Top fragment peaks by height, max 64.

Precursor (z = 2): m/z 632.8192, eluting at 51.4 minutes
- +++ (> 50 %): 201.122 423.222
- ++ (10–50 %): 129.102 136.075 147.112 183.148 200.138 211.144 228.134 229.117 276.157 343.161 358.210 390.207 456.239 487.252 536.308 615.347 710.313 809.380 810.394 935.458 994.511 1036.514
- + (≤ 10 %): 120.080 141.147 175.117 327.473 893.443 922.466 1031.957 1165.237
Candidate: DINLVSDMMVK (99%)
Elemental formula: C53H93N13O18S2 | Monoisotopic mass: 1263.6203 Da | Mass error: +2.8 ppm | Cleavages seen: 5 of 10 | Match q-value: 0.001 | Source protein: Serine/threonine-protein phosphatase 4 regulatory subunit 1 (ppfr-1, G5ECH5) | Organism: Caenorhabditis elegans | Neutral mass: 1263.624 Da | Residues whose order the peaks leave open: D1-I2, S6-V10
Peaks accounted for: 147.112 y1, 710.313 y6, 809.380 y7, 922.466 y8, 1036.514 y9, 229.117 b2, 343.161 b3, 456.239 b4, 129.102 y1-18, 201.122 a2, 200.138 internal IN-28, 228.134 internal IN

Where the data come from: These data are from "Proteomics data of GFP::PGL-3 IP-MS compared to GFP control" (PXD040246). Taxon: Caenorhabditis elegans. Recorded for this sample: material: embryos; treatment: heat stress (26 °C); extract: GFP-Trap immunoprecipitation. Proteins were proteolysed with trypsin. MS/MS on Orbitrap Exploris 480, fragmentation by HCD.